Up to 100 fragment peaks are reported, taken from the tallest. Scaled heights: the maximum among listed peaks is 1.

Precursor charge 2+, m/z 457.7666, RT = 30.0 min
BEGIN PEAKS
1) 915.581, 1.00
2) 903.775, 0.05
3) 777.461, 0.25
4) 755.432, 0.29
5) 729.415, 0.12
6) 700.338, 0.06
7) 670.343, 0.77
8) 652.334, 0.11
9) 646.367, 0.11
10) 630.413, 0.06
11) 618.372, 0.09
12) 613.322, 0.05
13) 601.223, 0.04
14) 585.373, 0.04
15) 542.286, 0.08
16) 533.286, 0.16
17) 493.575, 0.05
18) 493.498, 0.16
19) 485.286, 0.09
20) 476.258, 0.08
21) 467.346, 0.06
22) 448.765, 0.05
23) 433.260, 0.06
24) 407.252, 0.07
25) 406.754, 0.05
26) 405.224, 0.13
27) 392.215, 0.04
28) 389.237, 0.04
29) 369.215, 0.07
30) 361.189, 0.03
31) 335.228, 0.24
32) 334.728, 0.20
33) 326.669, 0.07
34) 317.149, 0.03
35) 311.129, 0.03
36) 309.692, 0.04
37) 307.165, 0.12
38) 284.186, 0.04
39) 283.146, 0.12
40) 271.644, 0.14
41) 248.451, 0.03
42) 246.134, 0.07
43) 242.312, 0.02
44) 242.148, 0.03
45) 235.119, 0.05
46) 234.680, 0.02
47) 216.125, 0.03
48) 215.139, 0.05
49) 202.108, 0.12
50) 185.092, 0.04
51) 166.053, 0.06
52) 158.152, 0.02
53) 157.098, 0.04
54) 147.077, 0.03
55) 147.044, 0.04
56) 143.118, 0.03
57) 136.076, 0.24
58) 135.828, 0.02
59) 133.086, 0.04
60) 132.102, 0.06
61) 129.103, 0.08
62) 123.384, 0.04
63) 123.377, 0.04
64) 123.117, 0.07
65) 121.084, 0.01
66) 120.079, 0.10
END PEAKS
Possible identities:
* HPAVHAGIL: 99%
Formula: C42H67N13O10 | Calculated mass: 913.5134 Da | Error: +5.7 ppm | Matched intensity: 32% | Bonds covered: 7 of 8 | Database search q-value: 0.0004 | Precursor neutral mass: 913.519 Da | Order not shown by the fragments: A3-V4
Fragment assignments: 670.34 -> b7 | 777.46 -> y8 | 533.29 -> PAVHAG internal | 271.64 -> b5++ | 405.22 -> b4 | 307.17 -> b6++ | 652.33 -> b7-H2O | 542.29 -> b5 | 326.67 -> b7-H2O++ | 132.10 -> y1 | 448.77 -> prec-H2O++ | 235.12 -> b2 | 613.32 -> b6 | 389.24 -> y8++ | 392.22 -> b8++ | 242.15 -> AGI internal

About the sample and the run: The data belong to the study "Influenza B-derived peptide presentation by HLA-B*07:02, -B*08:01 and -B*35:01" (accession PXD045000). Derived from Homo sapiens. Conditions of this sample: strain: C1R.B*35:01; material: B-lymphoblastoid cells; genotype: transfected with HLA-B*35:01; treatment: uninfected; extract: HLA class I peptides immunopurified with W6/32 antibody; fraction: pool 6. Enzyme: none (no digestion step). The measurements were made on Q Exactive.